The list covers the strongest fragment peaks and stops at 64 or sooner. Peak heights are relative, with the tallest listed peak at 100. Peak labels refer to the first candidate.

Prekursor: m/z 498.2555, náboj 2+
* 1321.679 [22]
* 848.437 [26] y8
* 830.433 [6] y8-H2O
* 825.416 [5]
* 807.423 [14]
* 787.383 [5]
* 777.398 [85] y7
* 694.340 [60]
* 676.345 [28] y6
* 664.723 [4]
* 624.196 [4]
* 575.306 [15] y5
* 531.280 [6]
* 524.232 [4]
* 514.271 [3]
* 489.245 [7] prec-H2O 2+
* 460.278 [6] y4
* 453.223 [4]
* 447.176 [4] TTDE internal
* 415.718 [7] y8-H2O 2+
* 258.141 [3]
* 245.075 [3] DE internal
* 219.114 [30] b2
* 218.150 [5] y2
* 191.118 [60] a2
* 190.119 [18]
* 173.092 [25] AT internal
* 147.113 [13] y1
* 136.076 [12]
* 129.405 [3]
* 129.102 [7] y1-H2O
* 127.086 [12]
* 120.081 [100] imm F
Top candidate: FATTDELAK, 99%
PTMs: none
Molecular formula: C44H70N10O16
Error: -0.7 ppm
Matched intensity: 71%
Protein's organism: Trichoplusia ni
Observed mass: 994.496 Da

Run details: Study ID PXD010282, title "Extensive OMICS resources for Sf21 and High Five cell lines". The study's record names Spodoptera frugiperda and Trichoplusia ni. Experimental condition: strain: High Five; material: cells; extract: tryptic peptides, high pH reversed-phase prefractionated; method: MaxQuant Andromeda peak list, HCD FTMS. Proteolytic enzyme: trypsin. Where isotope peaks gave a fragment's charge, it was converted to its singly charged m/z.